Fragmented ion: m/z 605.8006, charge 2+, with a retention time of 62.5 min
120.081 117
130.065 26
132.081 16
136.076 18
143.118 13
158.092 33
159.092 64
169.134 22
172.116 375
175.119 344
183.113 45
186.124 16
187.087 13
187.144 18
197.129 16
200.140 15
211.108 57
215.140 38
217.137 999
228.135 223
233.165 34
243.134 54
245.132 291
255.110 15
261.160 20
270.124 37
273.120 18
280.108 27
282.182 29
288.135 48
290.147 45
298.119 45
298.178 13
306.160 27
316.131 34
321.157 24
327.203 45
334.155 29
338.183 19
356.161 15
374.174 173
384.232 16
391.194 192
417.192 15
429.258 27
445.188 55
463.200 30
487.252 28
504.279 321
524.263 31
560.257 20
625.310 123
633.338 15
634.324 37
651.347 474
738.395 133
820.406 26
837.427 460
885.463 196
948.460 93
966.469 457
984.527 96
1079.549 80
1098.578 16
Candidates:
1. MLEWFLTDR, 99%
Elemental formula: C56H83N13O15S
Matched intensity: 74%
Bonds covered: 8 of 8
Taxon: Homo sapiens
Precursor neutral mass: 1209.587 Da
Order not shown by the fragments: none
Labelled peaks:
120.081: imm. F
158.092: y1-NH3+
159.092: imm. W
175.119: y1+
187.144: int LT-CO
197.129: int LT-H2O
215.140: int LT
217.137: a2+
233.165: int FL-CO
243.134: int LE
245.132: b2+
261.160: int FL
273.120: y2-NH3+
288.135: int EW-CO
290.147: y2+
298.119: int EW-H2O
306.160: int WF-CO
316.131: int EW
334.155: int WF
356.161: b3-H2O+
374.174: b3+
391.194: y3+
445.188: int EWF-H2O
463.200: int EWF
487.252: y4-NH3+
504.279: y4+
560.257: b4+
633.338: y5-H2O+
634.324: y5-NH3+
651.347: y5+
820.406: b6+
837.427: y6+
948.460: y7-H2O+
966.469: y7+
1079.549: y8+

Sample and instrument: The biological material was derived from Homo sapiens. The fragmentation method was HCD.